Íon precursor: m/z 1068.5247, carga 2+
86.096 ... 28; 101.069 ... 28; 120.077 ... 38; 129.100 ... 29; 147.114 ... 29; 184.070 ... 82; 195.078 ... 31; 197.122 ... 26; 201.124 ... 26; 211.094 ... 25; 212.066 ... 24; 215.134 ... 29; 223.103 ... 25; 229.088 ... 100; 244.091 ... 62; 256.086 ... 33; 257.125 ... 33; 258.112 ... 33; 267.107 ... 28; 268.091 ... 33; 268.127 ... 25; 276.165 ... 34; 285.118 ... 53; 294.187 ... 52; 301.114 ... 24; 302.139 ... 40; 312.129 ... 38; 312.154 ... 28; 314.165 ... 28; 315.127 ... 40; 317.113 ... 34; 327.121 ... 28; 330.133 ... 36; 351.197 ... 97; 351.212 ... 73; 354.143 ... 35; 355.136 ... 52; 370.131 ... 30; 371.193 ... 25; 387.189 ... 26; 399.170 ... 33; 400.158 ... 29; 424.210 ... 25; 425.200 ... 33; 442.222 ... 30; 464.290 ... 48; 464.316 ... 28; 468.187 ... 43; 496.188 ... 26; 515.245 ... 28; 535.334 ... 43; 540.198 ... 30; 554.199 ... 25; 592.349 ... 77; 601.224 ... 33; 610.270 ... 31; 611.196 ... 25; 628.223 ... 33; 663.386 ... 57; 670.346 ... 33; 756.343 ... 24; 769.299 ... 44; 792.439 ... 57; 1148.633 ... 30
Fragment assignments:
ion	m/z
imm. L/I	86.096
imm. Q	101.069
y1-H2O	129.100
y1	147.114
b2-NH3	212.066
b2	229.088
internal-EAG	258.112
y2	294.187
internal-NDA	301.114
a3	302.139
b3-H2O	312.129
internal-ADQ	315.127
internal-SND	317.113
b3	330.133
y3	351.197
internal-QIE	371.193
internal-DASL	387.189
b4-H2O	399.170
b4-NH3	400.158
y4	464.290
y5	535.334
y6	592.349
b6-H2O	628.223
y7	663.386
y8	792.439
y11	1148.633
Proposed peptides: {"[+57.0215]-GNTSNDASLADQIEAGAIGFK": "more likely than not"}
Neutral mass: 2135.035 Da

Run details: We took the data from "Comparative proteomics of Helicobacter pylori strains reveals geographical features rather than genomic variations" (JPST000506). For digestion, trypsin was used.